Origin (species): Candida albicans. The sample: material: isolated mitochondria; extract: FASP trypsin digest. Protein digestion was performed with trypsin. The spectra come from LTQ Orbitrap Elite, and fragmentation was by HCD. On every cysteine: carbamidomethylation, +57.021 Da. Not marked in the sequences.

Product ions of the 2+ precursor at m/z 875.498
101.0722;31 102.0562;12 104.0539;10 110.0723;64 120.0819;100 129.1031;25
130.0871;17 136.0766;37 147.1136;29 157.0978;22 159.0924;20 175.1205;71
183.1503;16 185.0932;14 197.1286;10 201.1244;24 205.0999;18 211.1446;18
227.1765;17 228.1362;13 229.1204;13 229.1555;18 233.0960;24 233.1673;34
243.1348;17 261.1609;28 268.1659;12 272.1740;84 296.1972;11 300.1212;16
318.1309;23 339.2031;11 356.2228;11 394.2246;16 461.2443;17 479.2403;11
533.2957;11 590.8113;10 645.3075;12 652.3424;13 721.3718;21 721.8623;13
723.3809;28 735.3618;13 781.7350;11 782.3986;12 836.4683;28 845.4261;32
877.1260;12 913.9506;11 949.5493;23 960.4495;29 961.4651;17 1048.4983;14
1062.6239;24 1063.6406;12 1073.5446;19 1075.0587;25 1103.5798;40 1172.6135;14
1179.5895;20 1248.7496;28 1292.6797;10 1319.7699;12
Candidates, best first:
1) TTDLASVLLLASLYNR, 99%
Mods: none | Molecular formula: C78H132N20O25 | Explained intensity: 22% | Cleavages seen: 9 of 15 | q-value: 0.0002 | Source protein: Pyrimidine-specific carbamoyl phosphate synthase-aspartate carbamoyl transferase (URA2, A0A1D8PTD1) | Residues: 1633-1648
Explained peaks: y1+ = 175.1205, y5+ = 652.3424, y6+ = 723.3809, y7+ = 836.4683, y8+ = 949.5493, y9+ = 1062.6239, y11+ = 1248.7496, y12+ = 1319.7699, b3+ = 318.1309, b2-H2O+ = 185.0932, b3-H2O+ = 300.1212, Y immonium = 136.0766